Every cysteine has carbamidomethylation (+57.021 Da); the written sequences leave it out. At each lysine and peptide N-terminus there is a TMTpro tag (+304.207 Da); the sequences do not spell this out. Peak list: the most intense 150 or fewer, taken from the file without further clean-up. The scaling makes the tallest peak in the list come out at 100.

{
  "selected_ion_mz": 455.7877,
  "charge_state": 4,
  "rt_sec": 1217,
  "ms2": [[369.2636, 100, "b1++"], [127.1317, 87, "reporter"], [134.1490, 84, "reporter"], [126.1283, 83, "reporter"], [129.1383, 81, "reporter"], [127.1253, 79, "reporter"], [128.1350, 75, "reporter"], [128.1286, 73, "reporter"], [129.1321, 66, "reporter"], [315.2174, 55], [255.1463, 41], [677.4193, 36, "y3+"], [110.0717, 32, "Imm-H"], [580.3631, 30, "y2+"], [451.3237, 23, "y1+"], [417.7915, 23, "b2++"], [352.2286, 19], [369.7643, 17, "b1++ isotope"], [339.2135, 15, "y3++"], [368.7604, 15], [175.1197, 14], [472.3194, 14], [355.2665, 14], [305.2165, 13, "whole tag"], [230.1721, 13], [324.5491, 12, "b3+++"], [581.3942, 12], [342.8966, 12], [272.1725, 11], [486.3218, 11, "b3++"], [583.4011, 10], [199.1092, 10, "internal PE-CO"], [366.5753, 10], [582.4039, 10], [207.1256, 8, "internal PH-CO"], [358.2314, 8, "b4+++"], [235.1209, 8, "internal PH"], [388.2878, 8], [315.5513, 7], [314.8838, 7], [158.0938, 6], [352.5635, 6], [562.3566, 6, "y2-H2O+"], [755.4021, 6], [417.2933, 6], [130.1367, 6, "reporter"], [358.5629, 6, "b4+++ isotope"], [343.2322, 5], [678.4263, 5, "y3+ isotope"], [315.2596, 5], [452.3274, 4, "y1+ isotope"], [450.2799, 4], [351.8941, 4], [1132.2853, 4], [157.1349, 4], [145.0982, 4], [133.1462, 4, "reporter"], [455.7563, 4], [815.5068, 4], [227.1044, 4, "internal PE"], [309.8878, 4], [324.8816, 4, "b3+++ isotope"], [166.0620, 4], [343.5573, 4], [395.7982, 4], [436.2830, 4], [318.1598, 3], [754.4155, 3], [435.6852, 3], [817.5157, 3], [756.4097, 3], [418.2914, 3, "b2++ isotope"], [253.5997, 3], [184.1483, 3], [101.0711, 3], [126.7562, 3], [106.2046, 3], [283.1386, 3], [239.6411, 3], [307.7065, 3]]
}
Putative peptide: KPHTAPEK
Reliability: 99%
Chemical formula: C64[13C]21H141N15[15N]6O21
Bond coverage: 7 of 7
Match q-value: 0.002
Protein: Ankyrin-2 (Ank2, Q8C8R3)
Observed mass: 1819.122 Da
Stretches of unproven order: none

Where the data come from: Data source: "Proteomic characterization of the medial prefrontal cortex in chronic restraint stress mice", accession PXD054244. Sample from Mus musculus. The sample: material: medial prefrontal cortex. Proteolysis was carried out with trypsin. Spectra were acquired on Orbitrap Fusion Lumos.